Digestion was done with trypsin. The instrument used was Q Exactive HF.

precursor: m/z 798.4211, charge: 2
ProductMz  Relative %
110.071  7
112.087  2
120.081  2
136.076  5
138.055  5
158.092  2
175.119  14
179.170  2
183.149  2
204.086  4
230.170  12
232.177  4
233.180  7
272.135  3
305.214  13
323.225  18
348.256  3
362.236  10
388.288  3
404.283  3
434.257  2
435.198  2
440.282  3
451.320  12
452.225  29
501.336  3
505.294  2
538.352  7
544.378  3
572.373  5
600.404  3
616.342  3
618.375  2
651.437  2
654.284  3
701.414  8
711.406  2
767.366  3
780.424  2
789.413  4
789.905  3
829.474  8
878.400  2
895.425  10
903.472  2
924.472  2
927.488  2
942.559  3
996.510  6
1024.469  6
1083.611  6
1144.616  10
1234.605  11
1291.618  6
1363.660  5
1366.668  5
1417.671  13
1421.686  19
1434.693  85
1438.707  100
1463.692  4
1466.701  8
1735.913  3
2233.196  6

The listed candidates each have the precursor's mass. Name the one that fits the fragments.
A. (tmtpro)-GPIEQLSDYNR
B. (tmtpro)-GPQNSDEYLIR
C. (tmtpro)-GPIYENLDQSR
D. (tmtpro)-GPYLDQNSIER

A, which is (tmtpro)-GPIEQLSDYNR. How many b and y ions match? 13 for A, 3 for B, 5 for C and 3 for D.

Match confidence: 99%
Ion assignments: 452.225: y(3), 175.119: y(1), 305.214: intact tag, 1234.605: y(10), 1144.616: b(8), 895.425: y(7), 362.236: b(1), 701.414: b(4), 829.474: b(5), 1024.469: y(8), 136.076: immonium Y, 572.373: b(3), 789.413: prec-H2O++, 544.378: a(3), 942.559: b(6), 767.366: y(6), 654.284: y(5), 272.135: y(2)-NH3, 789.905: prec-NH3++, 878.400: y(7)-NH3, 112.087: immonium R-NH3, 158.092: y(1)-NH3, 435.198: y(3)-NH3